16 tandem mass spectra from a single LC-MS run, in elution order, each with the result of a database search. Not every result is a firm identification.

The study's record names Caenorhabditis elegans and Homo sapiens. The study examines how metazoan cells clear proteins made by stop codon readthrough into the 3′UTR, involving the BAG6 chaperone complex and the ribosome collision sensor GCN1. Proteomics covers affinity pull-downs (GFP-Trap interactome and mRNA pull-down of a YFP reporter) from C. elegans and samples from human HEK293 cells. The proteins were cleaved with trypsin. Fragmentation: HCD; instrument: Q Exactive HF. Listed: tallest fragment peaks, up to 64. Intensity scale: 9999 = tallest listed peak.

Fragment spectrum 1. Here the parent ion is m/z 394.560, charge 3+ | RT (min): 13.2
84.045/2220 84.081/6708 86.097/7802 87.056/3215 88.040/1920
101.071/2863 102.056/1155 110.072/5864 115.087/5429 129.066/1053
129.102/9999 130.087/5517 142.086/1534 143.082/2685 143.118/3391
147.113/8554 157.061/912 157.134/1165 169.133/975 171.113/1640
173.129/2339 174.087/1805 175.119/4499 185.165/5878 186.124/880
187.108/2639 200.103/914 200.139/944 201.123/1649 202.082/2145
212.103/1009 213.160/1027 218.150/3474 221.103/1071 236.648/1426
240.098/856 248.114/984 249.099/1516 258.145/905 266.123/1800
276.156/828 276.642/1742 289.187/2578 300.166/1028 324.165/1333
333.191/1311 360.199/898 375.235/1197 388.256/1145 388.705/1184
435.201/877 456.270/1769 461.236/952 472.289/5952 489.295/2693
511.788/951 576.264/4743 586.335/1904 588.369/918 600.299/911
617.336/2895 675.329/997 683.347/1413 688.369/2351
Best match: AAQHK(+58.01)VTVAAK
Probability: 0.75
What each peak is:
imm. Q-NH3	84.045
imm. K-NH3	84.081
imm. Q	101.071
imm. H	110.072
a2	115.087
y1-H2O	129.102
y1-NH3	130.087
b2	143.082
y1	147.113
y2-H2O	200.139
y2-NH3	201.123
y2	218.150
y3	289.187
y4	388.256
b7-H2O^2	388.705
y8^2	456.270
y9-NH3^2	511.788
y6	588.369

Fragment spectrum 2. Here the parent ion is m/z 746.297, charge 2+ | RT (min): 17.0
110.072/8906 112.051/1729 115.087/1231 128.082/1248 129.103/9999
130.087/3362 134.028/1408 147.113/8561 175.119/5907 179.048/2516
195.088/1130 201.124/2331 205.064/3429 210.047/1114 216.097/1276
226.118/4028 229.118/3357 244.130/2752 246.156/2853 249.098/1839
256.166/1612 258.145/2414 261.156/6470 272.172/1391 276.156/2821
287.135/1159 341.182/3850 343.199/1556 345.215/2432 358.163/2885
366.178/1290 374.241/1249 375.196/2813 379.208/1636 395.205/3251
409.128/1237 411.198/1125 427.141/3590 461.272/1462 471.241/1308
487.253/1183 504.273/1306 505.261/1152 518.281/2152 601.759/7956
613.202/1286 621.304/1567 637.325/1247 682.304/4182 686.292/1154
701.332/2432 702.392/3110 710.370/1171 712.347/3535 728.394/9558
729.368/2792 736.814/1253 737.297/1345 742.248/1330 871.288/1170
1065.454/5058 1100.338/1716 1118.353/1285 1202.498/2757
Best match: C(+57.02)Q(+0.98)HGEEEC(+57.02)SINK
Probability: 0.99
Monoisotopic mass: 1490.5766 Da
Bond coverage: 9 of 11
Protein: GILT-like protein F37H8.5 (F37H8.5, O17861)
What each peak is:
imm. H	110.072
y1-H2O	129.103
y1-NH3	130.087
y1	147.113
y2-NH3	244.130
y2	261.156
y3	374.241
b3-H2O	409.128
b3	427.141
y4	461.272
y10^2	601.759
b5	613.202
y5	621.304
parent-H2O^2	737.297
b6	742.248
b7	871.288
y9	1065.454
b9-H2O	1100.338
b9	1118.353

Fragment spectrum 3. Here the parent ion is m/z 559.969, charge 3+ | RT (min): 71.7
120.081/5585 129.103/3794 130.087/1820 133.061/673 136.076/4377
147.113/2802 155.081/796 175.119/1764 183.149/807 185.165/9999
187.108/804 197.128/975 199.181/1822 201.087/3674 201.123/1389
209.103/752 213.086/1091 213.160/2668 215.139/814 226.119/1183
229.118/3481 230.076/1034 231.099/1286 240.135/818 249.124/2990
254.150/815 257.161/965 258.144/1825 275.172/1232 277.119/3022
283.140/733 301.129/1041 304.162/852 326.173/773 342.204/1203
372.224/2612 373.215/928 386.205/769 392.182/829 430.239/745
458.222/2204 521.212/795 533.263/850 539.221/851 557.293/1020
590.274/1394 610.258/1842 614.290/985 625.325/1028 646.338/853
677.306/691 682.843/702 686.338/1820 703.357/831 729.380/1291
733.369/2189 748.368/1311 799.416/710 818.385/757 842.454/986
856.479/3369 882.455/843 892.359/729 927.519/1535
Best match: LVTN(+0.98)GQHAPLLEEQK
Probability: 0.90
Monoisotopic mass: 1676.8733 Da
Bond coverage: 9 of 14
Protein: Fibronectin type-III domain-containing protein (let-805, Q9UB28)
What each peak is:
y1-H2O	129.103
y1-NH3	130.087
y1	147.113
a2	185.165
b2	213.160
y2-H2O	257.161
y2-NH3	258.144
y2	275.172
y3-H2O	386.205
y4	533.263
y11^2	625.325
y5	646.338
y12^2	682.843
y13^2	733.369
y7	856.479
y8	927.519

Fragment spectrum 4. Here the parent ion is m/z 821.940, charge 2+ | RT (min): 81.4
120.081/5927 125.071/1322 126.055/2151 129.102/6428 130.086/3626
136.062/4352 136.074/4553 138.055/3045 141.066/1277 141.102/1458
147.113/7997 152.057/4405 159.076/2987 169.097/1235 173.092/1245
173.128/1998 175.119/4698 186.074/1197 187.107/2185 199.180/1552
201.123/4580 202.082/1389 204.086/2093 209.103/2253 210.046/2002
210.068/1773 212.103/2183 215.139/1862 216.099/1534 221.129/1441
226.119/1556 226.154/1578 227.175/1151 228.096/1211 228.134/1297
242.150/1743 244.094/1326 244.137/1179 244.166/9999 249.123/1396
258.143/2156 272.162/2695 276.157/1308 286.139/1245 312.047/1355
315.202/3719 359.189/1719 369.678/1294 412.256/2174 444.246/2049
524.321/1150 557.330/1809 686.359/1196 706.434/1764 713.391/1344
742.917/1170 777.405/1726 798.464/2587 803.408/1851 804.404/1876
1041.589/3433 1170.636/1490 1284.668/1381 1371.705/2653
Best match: SAISNEGK(+58.01)LQIEAPK
Probability: 0.75
What each peak is:
y1-H2O	129.102
y1-NH3	130.086
b2-H2O	141.066
y1	147.113
b2	159.076
y2-H2O	226.154
y2	244.166
b3	272.162
y3	315.202
b4	359.189
y4	444.246
y5	557.330
y12^2	686.359
y7	798.464
y9	1041.589
y10	1170.636
y11	1284.668
y12	1371.705

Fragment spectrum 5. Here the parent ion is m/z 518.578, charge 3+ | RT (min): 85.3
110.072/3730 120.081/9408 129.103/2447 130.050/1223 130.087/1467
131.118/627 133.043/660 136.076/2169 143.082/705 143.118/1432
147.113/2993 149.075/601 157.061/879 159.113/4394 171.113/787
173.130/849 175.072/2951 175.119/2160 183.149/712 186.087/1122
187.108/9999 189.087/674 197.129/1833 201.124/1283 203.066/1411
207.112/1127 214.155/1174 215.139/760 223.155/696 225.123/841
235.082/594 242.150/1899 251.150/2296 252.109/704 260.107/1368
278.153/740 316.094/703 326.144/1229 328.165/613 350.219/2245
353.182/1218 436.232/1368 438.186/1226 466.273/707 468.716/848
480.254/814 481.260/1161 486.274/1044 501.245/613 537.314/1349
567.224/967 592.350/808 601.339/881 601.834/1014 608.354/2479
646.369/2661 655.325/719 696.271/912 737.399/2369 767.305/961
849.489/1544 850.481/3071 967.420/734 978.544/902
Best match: FSTHISLAEEC(+57.02)MK at M+1
Probability: 0.98
Monoisotopic mass: 1551.7062 Da
Bond coverage: 7 of 12
Protein: Acetylcholine regulator unc-18 (unc-18, P34815)
What each peak is:
imm. H	110.072
imm. F	120.081
y1-H2O	129.103
y1-NH3	130.087
imm. C(cam)	133.043
y1	147.113
a2	207.112
y2	278.153
STH internal	326.144
b6-H2O^2	328.165
y3	438.186
y4	567.224
b6-H2O	655.325
y5	696.271
y6	767.305
y8	967.420

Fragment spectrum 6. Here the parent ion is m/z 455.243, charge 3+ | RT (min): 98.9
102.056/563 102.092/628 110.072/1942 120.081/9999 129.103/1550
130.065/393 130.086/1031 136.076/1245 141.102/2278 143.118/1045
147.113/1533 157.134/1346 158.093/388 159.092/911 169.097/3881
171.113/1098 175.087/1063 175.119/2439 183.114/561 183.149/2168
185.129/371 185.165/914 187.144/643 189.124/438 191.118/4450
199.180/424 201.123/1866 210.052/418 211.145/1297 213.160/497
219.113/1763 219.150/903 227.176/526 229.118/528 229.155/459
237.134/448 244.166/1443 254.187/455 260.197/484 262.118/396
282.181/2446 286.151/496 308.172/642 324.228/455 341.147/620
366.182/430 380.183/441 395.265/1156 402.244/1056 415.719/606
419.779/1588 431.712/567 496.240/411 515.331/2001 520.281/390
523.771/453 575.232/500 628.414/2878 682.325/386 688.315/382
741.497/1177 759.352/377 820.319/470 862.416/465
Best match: AFVAIGDHAGHVGL
Probability: 0.45
What each peak is:
imm. H	110.072
imm. F	120.081
y2-H2O	171.113
y2	189.124
a2	191.118
b2	219.113
y9^2	431.712
y11^2	523.771
y9	862.416

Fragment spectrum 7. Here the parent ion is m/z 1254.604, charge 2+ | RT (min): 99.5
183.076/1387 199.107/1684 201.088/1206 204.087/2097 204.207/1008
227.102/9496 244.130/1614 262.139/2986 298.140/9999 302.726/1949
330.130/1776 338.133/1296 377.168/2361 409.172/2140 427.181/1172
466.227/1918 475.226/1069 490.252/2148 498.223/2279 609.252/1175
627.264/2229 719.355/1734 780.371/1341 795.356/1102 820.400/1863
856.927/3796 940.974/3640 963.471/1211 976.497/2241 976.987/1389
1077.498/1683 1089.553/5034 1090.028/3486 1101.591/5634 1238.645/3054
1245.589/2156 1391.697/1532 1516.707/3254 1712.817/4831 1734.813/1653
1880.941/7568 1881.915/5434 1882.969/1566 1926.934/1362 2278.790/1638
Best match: EAEPEAPAPVYDHPAITTQIDDK at M+1
Probability: 0.99
Monoisotopic mass: 2506.1864 Da
Bond coverage: 14 of 22
Protein: Kettin homolog (ketn-1, V6CLP5)
What each peak is:
b2-H2O	183.076
EP-CO internal	199.107
b2	201.088
EP internal	227.102
y2-H2O	244.130
y2	262.139
AEP internal	298.140
b3	330.130
y3	377.168
b4-H2O	409.172
b4	427.181
PEAPA internal	466.227
y4	490.252
b6-H2O	609.252
b6	627.264
y6	719.355
b8	795.356
y7	820.400
y15^2	856.927
y17^2	940.974
y18^2	976.497
y20^2	1089.553
y10	1101.591
y11	1238.645
parent-NH3^2	1245.589
y13	1516.707
y15	1712.817
y17	1880.941

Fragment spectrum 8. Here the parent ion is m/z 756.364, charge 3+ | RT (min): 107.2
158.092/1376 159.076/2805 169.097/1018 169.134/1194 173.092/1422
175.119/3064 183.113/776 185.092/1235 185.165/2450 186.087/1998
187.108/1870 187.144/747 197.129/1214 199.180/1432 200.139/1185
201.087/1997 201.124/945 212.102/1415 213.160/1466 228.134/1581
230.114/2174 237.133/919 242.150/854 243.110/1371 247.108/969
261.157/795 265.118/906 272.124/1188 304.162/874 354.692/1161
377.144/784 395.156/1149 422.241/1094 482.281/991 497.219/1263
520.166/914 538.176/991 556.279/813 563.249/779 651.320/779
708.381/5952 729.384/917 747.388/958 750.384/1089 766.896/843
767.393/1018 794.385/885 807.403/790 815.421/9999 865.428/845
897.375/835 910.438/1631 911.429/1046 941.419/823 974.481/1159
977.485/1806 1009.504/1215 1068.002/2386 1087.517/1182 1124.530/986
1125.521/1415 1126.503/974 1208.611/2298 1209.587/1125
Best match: SN(+0.98)GYDVPPLNPHSIQVNEER at M+1
Probability: 0.85
Monoisotopic mass: 2265.0662 Da
Bond coverage: 7 of 19
Protein: Na(+)/H(+) exchange regulatory cofactor-like protein nrfl-1 (nrfl-1, G5EDM4)
What each peak is:
y1-NH3	158.092
y1	175.119
y2	304.162
PPLN internal	422.241
b5-H2O	520.166
b5	538.176
y9^2	556.279
y13^2	766.896
y13^2 iso1	767.393
y14^2	815.421
y10	1208.611

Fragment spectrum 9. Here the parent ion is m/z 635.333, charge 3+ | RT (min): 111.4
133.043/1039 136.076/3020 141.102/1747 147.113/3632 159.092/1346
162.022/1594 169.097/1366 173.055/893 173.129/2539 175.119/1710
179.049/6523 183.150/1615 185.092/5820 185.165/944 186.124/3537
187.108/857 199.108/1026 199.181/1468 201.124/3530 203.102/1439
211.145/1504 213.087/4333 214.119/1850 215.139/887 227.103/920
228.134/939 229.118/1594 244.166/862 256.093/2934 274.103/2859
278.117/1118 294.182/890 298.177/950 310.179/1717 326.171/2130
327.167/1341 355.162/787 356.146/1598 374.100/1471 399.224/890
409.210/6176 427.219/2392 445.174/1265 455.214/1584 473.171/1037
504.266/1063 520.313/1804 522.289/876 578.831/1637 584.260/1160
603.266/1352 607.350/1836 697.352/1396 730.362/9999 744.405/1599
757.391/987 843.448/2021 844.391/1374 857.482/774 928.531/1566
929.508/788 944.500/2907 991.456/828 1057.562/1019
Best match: GDTVQM(+15.99)DVIALHSPLYK at M+1
Probability: 0.90
Monoisotopic mass: 1901.9557 Da
Bond coverage: 9 of 16
What each peak is:
imm. Y	136.076
y1	147.113
b2	173.055
b3-H2O	256.093
b3	274.103
y2	310.179
b4-H2O	355.162
y4	520.313
y5	607.350
y6	744.405
y13-NH3^2	757.391
y7	857.482
y8	928.531

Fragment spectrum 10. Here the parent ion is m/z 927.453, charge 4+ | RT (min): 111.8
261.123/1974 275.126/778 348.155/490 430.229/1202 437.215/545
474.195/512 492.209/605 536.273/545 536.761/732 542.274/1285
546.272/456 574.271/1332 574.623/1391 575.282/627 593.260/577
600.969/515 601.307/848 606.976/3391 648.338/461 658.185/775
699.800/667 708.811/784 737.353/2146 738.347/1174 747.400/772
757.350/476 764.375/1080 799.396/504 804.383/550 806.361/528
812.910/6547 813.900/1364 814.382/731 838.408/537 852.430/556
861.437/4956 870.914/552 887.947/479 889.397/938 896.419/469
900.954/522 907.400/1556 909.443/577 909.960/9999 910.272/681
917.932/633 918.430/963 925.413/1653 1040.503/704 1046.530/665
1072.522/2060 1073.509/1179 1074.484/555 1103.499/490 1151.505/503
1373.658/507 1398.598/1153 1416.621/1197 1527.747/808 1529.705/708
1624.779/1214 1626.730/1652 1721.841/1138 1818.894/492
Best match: HHDAIYSTPYSGSPLPYPPPPGTTVPHTPNSTYR at M+2
Probability: 0.90
Monoisotopic mass: 3703.7696 Da
Bond coverage: 16 of 33
Protein: AbLIM_anchor domain-containing protein (C30F12.5, H2KZ48)
What each peak is:
PY internal	261.123
b2	275.126
PYS internal	348.155
HDAI internal	437.215
PYSGS internal	492.209
y9^2	536.761
y15^3	542.274
b5	574.271
y16^3	574.623
b16^3	575.282
b10^2	593.260
y17^3	606.976
b13-H2O^2	699.800
b13^2	708.811
y6	737.353
b14^2	757.350
y14^2	764.375
y15-NH3^2	804.383
b7-H2O	806.361
y15^2	812.910
y7	838.408
y16-H2O^2	852.430
y16^2	861.437
y17-H2O^2	900.954
b8-H2O	907.400
y17^2	909.960
b8	925.413
y9	1072.522
y12	1373.658
b13-H2O	1398.598
b13	1416.621
y14	1527.747
y15	1624.779
b15	1626.730
y16	1721.841
y17	1818.894

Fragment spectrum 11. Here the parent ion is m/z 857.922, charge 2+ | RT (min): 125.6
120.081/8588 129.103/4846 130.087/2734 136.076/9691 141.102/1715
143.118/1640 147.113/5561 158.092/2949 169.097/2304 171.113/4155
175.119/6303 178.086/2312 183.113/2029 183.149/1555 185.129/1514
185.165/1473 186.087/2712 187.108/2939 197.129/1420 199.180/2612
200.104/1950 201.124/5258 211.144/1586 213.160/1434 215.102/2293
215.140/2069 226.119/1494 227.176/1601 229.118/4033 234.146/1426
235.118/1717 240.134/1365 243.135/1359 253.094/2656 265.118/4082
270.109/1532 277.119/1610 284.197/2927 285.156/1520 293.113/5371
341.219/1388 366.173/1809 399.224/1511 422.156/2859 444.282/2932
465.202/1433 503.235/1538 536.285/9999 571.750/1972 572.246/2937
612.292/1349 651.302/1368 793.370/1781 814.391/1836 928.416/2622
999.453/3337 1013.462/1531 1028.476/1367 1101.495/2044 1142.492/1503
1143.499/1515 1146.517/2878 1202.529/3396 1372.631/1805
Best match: EVLGITYEEFETQR at M+1
Probability: 0.55
What each peak is:
imm. F	120.081
imm. Y	136.076
y1-NH3	158.092
y1	175.119
a2	201.124
b2	229.118
LGI internal	284.197
b4	399.224
YEE internal	422.156
y8	1101.495
y9	1202.529
y11	1372.631

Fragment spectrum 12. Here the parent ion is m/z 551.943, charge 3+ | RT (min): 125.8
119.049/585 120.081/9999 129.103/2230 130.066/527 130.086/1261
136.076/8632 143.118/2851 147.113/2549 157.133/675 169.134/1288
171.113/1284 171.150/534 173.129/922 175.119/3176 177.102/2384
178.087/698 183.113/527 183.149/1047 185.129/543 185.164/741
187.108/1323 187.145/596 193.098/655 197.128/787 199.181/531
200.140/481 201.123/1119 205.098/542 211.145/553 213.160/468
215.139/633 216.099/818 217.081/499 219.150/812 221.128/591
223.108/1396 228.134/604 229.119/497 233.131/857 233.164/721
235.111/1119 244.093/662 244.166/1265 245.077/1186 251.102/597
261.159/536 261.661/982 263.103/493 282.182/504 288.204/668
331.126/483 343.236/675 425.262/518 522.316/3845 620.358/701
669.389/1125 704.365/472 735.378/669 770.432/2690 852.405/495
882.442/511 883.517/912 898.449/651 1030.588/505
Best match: YSQDEFITFPHLR at M+1
Probability: 0.99
Monoisotopic mass: 1651.7995 Da
Bond coverage: 9 of 12
Protein: Insulin-like receptor (daf-2, Q968Y9)
What each peak is:
imm. F	120.081
imm. Y	136.076
y1	175.119
IT-CO internal	187.145
IT-H2O internal	197.128
IT internal	215.139
SQ internal	216.099
DE-CO internal	217.081
a2	223.108
FI-CO internal	233.164
QD internal	244.093
DE internal	245.077
b2	251.102
FI internal	261.159
y4^2	261.661
y2	288.204
SQD internal	331.126
y3	425.262
y4	522.316
y5	669.389
y6	770.432
y7	883.517
y8	1030.588

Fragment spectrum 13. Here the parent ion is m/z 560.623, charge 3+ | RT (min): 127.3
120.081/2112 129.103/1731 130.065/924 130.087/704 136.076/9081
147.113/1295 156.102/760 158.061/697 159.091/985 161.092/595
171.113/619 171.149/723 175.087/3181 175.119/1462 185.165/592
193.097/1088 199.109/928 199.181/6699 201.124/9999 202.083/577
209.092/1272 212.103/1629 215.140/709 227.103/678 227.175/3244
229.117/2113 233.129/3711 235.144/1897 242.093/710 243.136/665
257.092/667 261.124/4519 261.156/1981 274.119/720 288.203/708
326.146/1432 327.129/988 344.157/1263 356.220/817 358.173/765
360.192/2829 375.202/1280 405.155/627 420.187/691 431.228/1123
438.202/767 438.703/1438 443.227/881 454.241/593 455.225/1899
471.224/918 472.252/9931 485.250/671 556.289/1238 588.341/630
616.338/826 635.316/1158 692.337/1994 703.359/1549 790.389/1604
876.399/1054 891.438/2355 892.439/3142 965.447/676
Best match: IIEPYVAW(+15.99)GYPNNK
Probability: 0.75
What each peak is:
y1-H2O	129.103
y1-NH3	130.087
imm. Y	136.076
y1	147.113
imm. W	159.091
a2	199.181
b2	227.175
y2	261.156
PNN internal	326.146
b3	356.220
y3-NH3	358.173
PYV internal	360.192
y3	375.202
PYVA internal	431.228
y4-H2O	454.241
y4-NH3	455.225
y4	472.252
a5	588.341
b5	616.338
y5	635.316
y6	692.337
y8	965.447

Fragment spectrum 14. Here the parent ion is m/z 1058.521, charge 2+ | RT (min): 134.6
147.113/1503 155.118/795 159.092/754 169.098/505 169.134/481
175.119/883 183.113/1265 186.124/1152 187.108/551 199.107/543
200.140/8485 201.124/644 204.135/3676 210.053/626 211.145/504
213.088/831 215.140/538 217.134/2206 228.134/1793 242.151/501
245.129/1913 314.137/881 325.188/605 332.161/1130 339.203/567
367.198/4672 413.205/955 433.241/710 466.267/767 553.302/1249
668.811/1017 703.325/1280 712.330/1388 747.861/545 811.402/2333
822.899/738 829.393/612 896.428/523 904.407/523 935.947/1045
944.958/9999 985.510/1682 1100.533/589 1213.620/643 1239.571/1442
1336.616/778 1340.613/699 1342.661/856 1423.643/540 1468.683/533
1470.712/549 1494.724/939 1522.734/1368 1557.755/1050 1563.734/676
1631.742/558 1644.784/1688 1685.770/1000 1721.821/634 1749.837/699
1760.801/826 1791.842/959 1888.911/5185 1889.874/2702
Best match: NIPFSSQEIDRFESVYGK
Probability: 0.99
Monoisotopic mass: 2115.0273 Da
Bond coverage: 14 of 17
Protein: Vitellogenin-6 (vit-6, P18948)
What each peak is:
y1	147.113
y2-H2O	186.124
y2-NH3	187.108
a2	200.140
y2	204.135
IP internal	211.145
PF-CO internal	217.134
b2	228.134
PF internal	245.129
b3	325.188
PFS internal	332.161
y3	367.198
y4	466.267
y5	553.302
y7-H2O	811.402
y14^2	822.899
y15^2	896.428
y16-H2O^2	935.947
y16^2	944.958
y8	985.510
y9	1100.533
y10	1213.620
y11	1342.661
y12	1470.712
y13	1557.755
b13	1563.734
y14	1644.784
b15	1749.837
y15	1791.842
y16	1888.911

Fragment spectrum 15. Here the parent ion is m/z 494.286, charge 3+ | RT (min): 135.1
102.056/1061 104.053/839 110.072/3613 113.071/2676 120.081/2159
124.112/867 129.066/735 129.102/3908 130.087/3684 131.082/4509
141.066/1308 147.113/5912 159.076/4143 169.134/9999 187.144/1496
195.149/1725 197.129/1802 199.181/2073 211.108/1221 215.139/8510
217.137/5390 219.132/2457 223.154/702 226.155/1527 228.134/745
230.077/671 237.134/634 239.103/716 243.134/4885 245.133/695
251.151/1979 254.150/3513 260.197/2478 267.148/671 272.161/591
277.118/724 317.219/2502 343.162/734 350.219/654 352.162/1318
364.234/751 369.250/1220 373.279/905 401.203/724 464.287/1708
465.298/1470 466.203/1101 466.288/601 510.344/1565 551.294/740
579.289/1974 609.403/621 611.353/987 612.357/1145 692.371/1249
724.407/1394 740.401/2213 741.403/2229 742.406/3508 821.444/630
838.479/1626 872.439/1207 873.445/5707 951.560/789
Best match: unidentified

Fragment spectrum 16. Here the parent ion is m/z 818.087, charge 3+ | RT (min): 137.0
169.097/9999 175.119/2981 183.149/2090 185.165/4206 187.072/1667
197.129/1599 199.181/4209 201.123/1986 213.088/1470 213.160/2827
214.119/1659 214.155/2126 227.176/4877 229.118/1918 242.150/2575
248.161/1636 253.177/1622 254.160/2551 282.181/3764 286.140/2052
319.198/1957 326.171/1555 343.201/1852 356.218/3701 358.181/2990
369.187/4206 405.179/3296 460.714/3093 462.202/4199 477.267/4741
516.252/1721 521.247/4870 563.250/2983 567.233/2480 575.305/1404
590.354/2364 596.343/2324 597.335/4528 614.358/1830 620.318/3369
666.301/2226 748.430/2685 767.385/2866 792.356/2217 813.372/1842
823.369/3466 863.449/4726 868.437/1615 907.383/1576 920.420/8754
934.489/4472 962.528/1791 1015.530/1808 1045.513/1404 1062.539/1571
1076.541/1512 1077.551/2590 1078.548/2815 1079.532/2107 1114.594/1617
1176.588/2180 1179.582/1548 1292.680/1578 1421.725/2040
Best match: QLTSIAIGSAEGFNQADSALGTATK at M+1
Probability: 0.99
Monoisotopic mass: 2450.2289 Da
Bond coverage: 12 of 24
Protein: Dynein heavy chain, cytoplasmic (dhc-1, Q19020)
What each peak is:
a2	214.155
b2	242.150
y2	248.161
y3	319.198
b3-NH3	326.171
b3	343.201
AEGF internal	405.179
y5	477.267
y6	590.354
b6-H2O	596.343
b6-NH3	597.335
b6	614.358
y8	748.430
y9	863.449
y10	934.489
y11-NH3	1045.513
y11	1062.539
y12	1176.588